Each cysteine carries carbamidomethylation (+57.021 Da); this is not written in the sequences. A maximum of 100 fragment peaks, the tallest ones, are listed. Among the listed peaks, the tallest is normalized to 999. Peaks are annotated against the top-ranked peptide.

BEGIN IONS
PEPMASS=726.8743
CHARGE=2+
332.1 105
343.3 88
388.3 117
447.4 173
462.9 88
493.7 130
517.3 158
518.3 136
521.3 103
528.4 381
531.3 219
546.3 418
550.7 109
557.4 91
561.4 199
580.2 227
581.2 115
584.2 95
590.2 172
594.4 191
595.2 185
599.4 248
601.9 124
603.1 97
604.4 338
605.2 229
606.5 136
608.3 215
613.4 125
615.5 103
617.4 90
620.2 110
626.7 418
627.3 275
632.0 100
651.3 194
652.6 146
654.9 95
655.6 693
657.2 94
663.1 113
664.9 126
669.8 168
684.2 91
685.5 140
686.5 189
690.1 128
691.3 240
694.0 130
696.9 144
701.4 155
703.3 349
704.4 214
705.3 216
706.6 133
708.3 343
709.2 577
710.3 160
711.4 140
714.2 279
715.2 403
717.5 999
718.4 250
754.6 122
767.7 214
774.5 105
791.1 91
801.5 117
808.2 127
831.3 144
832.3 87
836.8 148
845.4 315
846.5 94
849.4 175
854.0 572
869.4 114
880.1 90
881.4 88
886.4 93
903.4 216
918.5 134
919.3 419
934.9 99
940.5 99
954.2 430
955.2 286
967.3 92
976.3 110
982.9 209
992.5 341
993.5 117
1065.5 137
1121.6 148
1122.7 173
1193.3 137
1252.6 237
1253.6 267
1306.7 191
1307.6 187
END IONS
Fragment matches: 388.3 = y(4), 517.3 = y(5), 604.4 = y(6), 845.4 = y(8), 992.5 = y(9), 1121.6 = y(10), 1252.6 = y(11), 626.7 = y(11)²⁺, 332.1 = b(3), 608.3 = b(5), 849.4 = b(7), 1065.5 = b(9), 1306.7 = b(12), 590.2 = b(5)-H2O, 703.3 = b(6)-H2O, 831.3 = b(7)-H2O, 918.5 = b(8)-H2O, 717.5 = parent-H2O²⁺, 846.5 = y(8) iso1, 993.5 = y(9) iso1, 1307.6 = b(12) iso1
Candidates, best first:
  TVMEFLQSEGAIK (0.99)
PTMs: none
Precursor neutral mass: 1451.734 Da
Order taken from the database: T1-V2, L6-Q7, G10-I12

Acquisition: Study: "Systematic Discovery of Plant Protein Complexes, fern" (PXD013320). The origin of the sample is Ceratopteris richardii. Experimental condition: run type: fraction series; material: frond extract; extract: native extract, size exclusion chromatography. Protein cleavage by trypsin. Spectrometer: Orbitrap Fusion. Fragments were measured at unit resolution, so match them within 0.5 m/z.